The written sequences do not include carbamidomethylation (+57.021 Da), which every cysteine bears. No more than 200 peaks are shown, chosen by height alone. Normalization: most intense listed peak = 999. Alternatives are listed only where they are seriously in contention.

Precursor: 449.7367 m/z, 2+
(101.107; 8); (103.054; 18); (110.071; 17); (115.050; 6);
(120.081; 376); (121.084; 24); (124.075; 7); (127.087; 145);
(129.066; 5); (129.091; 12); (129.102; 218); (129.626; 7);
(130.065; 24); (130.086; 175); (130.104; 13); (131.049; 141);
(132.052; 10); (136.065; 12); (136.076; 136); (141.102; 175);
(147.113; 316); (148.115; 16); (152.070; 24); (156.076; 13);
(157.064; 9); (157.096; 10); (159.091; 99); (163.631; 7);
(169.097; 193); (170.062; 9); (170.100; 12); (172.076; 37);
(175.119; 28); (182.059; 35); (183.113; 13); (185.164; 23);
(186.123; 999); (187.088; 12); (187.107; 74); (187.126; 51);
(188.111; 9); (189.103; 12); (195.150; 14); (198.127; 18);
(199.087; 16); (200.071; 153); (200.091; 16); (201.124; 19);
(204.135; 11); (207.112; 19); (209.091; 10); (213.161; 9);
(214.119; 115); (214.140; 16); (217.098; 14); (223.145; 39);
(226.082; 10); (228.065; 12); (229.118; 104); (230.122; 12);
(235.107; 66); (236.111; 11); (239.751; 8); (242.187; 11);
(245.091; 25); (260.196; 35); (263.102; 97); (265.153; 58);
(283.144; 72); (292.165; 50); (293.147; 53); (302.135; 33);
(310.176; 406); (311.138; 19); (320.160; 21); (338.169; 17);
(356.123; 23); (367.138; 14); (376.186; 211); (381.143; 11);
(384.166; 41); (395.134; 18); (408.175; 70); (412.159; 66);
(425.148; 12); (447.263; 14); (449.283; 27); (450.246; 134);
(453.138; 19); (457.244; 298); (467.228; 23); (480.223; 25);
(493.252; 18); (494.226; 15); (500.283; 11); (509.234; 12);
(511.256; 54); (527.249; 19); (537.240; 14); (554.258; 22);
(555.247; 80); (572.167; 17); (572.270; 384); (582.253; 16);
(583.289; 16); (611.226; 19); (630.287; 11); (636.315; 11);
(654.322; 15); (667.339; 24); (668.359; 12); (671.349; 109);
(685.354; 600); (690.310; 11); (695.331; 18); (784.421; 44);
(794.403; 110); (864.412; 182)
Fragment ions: 147.11 = y1 +K, 310.18 = y2 +Y, 457.24 = y3 +F, 572.27 = y4 +D, 685.35 = y5 +L, 784.42 = y6 +V, 214.12 = b2 +NV, 129.10 = y1-H2O, 130.09 = y1-NH3, 292.17 = y2-H2O, 293.15 = y2-NH3, 554.26 = y4-H2O, 555.25 = y4-NH3, 667.34 = y5-H2O, 186.12 = a2, 185.16 = internal VL-CO, 201.12 = internal LD-CO, 213.16 = internal VL, 229.12 = internal LD, 235.11 = internal DF-CO, 263.10 = internal DF, 283.14 = internal FY-CO, 311.14 = internal FY, 376.19 = internal LDF, 101.11 = immonium K, 120.08 = immonium F, 136.08 = immonium Y, 121.08 = immonium F M+1, 148.12 = y1 M+1, 187.13 = a2 M+1, 230.12 = internal LD M+1, 236.11 = internal DF-CO M+1
Peptide candidates:
- NVLDFYK | firm
Modifications: none
Formula: C43H63N9O12
Mass error: -0.9 ppm
Explained intensity: 63%
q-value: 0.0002
Measured neutral mass: 897.459 Da

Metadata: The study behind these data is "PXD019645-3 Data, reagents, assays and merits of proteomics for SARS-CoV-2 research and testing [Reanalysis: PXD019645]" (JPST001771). Conditions of this sample: material: cells. Cleavage enzyme: trypsin. Mass spectrometer: Orbitrap Fusion Lumos.